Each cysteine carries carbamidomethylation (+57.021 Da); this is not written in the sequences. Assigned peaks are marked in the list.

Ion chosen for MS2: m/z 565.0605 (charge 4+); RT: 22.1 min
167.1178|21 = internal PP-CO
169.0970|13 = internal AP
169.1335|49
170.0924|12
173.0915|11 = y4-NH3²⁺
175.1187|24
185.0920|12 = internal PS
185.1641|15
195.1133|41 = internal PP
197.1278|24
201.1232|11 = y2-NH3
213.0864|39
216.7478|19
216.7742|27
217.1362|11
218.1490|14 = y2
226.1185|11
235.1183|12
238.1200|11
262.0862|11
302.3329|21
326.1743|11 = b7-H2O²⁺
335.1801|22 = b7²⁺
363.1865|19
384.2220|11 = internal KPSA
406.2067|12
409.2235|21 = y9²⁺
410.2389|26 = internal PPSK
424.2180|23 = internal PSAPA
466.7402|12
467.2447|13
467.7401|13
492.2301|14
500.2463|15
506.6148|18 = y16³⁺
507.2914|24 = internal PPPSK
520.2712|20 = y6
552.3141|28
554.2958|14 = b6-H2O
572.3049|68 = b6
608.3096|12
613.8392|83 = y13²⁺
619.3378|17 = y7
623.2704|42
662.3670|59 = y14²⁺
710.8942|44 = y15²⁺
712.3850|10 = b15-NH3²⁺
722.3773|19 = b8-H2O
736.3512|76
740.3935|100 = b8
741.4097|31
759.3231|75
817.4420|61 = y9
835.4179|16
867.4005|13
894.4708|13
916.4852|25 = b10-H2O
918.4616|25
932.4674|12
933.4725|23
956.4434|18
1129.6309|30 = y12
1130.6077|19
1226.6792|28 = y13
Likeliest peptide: STKPSAPAPPPPPSKPTVSASGAK
Confidence: 0.90
Modified residues: none
Chemical formula: C100H165N27O32
Precursor mass error: +0.7 ppm
Matched intensity: 52%
Cleavages seen: 11 of 23
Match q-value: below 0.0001
Observed mass: 2256.213 Da
Order not shown by the fragments: S1-A6, P13-K15, P16-T17, S19-G22, A23-K24

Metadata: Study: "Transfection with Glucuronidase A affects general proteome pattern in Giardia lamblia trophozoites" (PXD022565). The specimen is from Giardia duodenalis assemblage B. Experimental condition: strain: WBC6; material: trophozoites; genotype: wild type (untransfected); medium: modified TYI-S-33. The sample was digested using trypsin. Run on Q Exactive HF, fragmented with HCD.